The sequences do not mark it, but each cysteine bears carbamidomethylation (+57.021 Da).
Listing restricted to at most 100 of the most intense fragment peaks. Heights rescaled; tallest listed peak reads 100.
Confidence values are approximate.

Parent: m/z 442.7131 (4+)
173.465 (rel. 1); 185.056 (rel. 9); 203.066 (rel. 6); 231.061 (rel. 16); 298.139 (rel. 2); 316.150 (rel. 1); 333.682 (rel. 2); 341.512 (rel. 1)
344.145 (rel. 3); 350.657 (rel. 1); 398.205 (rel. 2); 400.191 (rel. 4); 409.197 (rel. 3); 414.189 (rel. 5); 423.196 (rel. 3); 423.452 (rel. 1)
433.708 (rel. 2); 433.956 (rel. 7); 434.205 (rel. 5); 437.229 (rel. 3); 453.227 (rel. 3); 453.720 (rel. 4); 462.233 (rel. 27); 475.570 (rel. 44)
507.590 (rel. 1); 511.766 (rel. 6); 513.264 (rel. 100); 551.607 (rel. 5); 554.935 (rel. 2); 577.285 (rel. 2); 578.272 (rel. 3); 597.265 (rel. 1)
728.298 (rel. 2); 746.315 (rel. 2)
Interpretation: DDIDRMVQEAERYK
Probability: 99%
Not ruled out: nothing close
Mods: none; Formula: C73H118N22O27S; Calculated mass: 1766.8257 Da; Intensity explained: 85%; Observed mass: 1766.823 Da; Residues the ladder does not order: A10-K14
Peak labels:
mz,ion
333.682,y5++
398.205,y6++
462.233,y7++
511.766,y8++
341.512,y8+++
577.285,y9++
437.229,y10+++
475.570,y11+++
513.264,y12+++
551.607,y13+++
231.061,b2
344.145,b3
746.315,b6
423.196,b7++
453.227,y7-H2O++
453.720,y7-NH3++
597.265,b5-H2O
728.298,b6-H2O
414.189,b7-H2O++
203.066,a2
316.150,a3

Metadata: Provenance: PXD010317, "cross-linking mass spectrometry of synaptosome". Sample from Mus musculus. Sample details: run type: fraction series; strain: C57BL/6; material: hippocampus; extract: synaptosome fraction; treatment: DSSO cross-linking; fraction: SCX fraction 18. Proteins were cut into peptides with trypsin. Acquired on LTQ Orbitrap Elite with CID.